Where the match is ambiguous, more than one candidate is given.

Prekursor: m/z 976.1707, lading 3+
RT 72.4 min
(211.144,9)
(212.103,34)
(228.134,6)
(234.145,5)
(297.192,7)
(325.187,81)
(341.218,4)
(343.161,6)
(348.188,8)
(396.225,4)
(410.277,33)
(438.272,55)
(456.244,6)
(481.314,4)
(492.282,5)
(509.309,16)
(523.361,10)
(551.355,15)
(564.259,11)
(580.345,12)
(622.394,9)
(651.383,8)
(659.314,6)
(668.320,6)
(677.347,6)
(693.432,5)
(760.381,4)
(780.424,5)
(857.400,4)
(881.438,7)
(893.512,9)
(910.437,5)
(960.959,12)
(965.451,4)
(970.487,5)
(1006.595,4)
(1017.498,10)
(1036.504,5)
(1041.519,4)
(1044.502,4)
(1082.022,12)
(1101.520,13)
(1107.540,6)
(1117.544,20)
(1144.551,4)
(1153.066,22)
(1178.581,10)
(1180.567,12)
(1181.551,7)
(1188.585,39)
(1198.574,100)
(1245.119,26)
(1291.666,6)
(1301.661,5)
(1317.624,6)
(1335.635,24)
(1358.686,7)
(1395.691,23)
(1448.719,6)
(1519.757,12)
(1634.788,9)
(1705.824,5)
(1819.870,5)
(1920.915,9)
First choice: IPNIIAAAEITNADAIHPGYGFLSENSK (0.99)
Modifications: none | Chemical formula: C131H204N34O42 | Intensity explained: 89% | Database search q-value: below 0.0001 | Residues whose order the peaks leave open: I1-P2, G21-F22, S24-E25, S27-K28
Peak identities:
211.14 → b2
212.10 → internal PN
228.13 → internal NI
234.15 → y2
297.19 → a3
325.19 → b3
341.22 → internal NII
343.16 → internal AAAE
348.19 → y3
410.28 → a4
438.27 → b4
509.31 → internal PNIIA
523.36 → a5
551.36 → b5
564.26 → y5
580.35 → internal PNIIAA
622.39 → b6
659.31 → y12-H2O^2+
668.32 → y12^2+
677.35 → y6
693.43 → b7
760.38 → y14^2+
881.44 → y8
893.51 → b9
910.44 → y17^2+
960.96 → y18^2+
970.49 → prec-NH3^3+
1006.60 → b10
1017.50 → y19^2+
1044.50 → y9
1082.02 → y20^2+
1101.52 → y10
1117.54 → y21^2+
1144.55 → y22-NH3^2+
1153.07 → y22^2+
1180.57 → y11-H2O
1181.55 → y11-NH3
1188.59 → y23^2+
1198.57 → y11
1245.12 → y24^2+
1301.66 → y25^2+
1317.62 → y12-H2O
1335.64 → y12
1358.69 → y26^2+
1448.72 → y13
1519.76 → y14
1634.79 → y15
1705.82 → y16
1819.87 → y17
1920.92 → y18

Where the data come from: This sample is of Maribacter sp. MAR_2009_72 origin. Recorded for this sample: strain: MAR_2009_72 (DSM 29384); material: cells; medium: HaHa_100V with 0.3 g/L casamino acids; treatment: galactose; dose: 2 g/L; time: harvest at OD600 0.25. Digestion of the proteins employed trypsin. Run on Q Exactive HF, fragmented with HCD.